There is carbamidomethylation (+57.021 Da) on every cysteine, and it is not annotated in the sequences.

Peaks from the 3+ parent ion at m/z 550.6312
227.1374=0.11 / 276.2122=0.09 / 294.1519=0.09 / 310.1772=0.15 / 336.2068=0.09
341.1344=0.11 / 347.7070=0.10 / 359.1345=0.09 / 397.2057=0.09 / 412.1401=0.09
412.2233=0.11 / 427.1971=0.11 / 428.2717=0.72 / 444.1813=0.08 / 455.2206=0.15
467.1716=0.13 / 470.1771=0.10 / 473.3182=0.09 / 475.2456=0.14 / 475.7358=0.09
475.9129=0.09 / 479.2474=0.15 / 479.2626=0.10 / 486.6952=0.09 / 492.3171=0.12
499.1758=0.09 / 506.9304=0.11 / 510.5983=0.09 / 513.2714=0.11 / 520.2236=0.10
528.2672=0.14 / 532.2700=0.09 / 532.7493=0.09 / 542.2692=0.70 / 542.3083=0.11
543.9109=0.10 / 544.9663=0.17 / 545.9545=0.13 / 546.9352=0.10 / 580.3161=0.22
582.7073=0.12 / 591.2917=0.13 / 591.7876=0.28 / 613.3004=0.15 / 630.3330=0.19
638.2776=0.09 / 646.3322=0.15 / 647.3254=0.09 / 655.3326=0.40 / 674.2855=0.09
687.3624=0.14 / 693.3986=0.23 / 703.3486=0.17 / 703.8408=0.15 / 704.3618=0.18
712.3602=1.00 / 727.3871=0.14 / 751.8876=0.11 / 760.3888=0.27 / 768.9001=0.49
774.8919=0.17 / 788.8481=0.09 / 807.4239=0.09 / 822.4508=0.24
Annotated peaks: 310.18 = y(2), 475.25 = y(11)^3+, 479.25 = b(8)^2+, 544.97 = p-NH3^3+, 580.32 = y(4), 591.29 = y(9)^2+, 646.33 = y(10)-H2O^2+, 655.33 = y(10)^2+, 693.40 = y(5), 703.35 = y(11)-H2O^2+, 703.84 = y(11)-NH3^2+, 712.36 = y(11)^2+, 760.39 = y(12)-NH3^2+, 768.90 = y(12)^2+, 822.45 = y(6)
Proposed peptide: LLNKTEEELNRYK [99%]
PTMs: none | Theoretical neutral mass: 1648.8784 Da | Mass error: -4.0 ppm | Measured neutral mass: 1648.872 Da

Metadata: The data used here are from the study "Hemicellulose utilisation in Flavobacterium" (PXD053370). The sample derives from Flavobacterium sp. F52. Sample conditions: strain: DSM2064 (UW101); material: whole cells; medium: minimal A medium with glucose. The protein sample was treated with trypsin for digestion. The experiment used Orbitrap Fusion as its mass spectrometer.